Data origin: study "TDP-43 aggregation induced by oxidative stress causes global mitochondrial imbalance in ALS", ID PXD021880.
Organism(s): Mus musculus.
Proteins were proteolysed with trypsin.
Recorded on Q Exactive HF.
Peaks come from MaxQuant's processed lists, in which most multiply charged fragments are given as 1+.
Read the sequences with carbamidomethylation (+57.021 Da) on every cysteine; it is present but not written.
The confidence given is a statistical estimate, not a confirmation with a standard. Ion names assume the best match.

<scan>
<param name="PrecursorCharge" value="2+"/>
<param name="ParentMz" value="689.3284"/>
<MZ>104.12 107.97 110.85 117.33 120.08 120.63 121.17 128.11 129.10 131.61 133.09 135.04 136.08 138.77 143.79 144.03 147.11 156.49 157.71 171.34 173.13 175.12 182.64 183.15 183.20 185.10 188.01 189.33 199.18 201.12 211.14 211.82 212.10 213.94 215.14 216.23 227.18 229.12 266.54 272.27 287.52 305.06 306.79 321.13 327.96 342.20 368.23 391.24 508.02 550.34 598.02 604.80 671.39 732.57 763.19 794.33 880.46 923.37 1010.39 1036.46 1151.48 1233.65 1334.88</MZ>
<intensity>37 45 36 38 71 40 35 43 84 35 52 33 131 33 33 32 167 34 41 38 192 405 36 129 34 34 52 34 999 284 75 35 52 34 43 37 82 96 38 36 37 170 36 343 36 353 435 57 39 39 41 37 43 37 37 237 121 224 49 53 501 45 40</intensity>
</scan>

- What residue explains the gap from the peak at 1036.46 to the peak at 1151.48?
  The gap amounts to 115.02; the matching residue is aspartate (D) at residue mass 115.03.

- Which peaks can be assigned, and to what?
  a2 = 199.18 | y9 = 1151.48 | y1 = 175.12 | b3 = 342.20 | internal LD-CO = 201.12 | y6 = 794.33 | y7 = 923.37 | internal LD = 229.12 | b2 = 227.18 | y8 = 1036.46

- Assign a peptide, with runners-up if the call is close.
    LLDLENENMMR | very strong, 99%

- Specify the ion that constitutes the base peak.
  The ion a2 accounts for m/z 199.18: the first 2 residues (LL), charge 1+, minus CO.

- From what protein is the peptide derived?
  Formin-like protein 3 (Fmnl3, Q6ZPF4), residues 412 to 422.

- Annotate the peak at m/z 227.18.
  m/z 227.18: b2, the first 2 residues (LL), charge 1+.